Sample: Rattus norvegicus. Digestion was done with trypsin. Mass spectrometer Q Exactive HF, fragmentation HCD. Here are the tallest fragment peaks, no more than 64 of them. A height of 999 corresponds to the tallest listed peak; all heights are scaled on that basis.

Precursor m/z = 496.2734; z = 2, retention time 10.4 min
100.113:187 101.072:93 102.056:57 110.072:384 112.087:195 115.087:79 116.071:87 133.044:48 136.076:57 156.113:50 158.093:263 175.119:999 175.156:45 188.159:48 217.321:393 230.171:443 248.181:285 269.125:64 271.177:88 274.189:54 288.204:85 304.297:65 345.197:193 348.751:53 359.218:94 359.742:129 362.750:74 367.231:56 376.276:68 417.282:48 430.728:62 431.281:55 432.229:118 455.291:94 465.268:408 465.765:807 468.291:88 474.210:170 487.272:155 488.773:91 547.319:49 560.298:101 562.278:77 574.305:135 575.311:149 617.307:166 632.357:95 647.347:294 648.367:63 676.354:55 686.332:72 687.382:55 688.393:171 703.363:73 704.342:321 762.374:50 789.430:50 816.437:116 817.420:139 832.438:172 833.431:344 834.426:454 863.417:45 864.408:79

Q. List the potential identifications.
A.
1. [TMT6plex]-DSGAGSIR (confidence 99%)

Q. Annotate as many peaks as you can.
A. y1 175.119, cleaved tag 230.171, b6 704.342, y7 647.347, y1-NH3 158.093, immonium R-NH3 112.087, b1 345.197, b5 617.307, precursor-H2O²⁺ 487.272, b7 817.420, b2 432.229, y2-NH3 271.177, y2 288.204, b6-H2O 686.332, a7 789.430

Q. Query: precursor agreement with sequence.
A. By calculation the m/z is 496.2721, which means an error of +2.6 ppm.

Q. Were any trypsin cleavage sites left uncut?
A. None.